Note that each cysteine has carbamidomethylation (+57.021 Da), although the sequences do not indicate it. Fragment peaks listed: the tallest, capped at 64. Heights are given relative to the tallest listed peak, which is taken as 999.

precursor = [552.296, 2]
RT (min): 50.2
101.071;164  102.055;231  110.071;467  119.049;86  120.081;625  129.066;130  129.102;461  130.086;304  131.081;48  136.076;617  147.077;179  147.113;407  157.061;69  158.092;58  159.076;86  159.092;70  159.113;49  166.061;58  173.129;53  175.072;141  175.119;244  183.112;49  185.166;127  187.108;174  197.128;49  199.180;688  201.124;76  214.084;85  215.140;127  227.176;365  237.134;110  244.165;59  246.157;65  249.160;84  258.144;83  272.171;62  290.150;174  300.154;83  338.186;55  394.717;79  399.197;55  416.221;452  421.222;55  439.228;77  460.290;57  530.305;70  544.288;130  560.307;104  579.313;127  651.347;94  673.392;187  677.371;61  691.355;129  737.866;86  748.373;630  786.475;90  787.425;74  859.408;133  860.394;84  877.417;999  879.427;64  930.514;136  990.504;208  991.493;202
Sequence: ILEGFQPSGR [0.99]
PTMs: none
Monoisotopic mass: 1102.5771 Da
Bond coverage: 7 of 9
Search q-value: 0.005
Protein: Phosphatidylinositol-glycan-specific phospholipase D (GPLD1, P80108)
Residues: 440-449
Assignments:
- y8, 877.417
- a2, 199.180
- y7, 748.373
- immonium F, 120.081
- y4, 416.221
- b2, 227.176
- y1, 175.119
- immonium E, 102.055
- y9, 990.504
- immonium Q, 101.071
- y8-H2O, 859.408
- y5, 544.288
- y6, 691.355
- b5, 560.307
- y8-NH3, 860.394
- internal LEG, 300.154
- y1-NH3, 158.092
- y4-NH3, 399.197

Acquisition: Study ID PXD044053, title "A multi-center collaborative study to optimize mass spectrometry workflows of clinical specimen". The sample derives from Homo sapiens. enzyme=trypsin. Ions fragmented via HCD.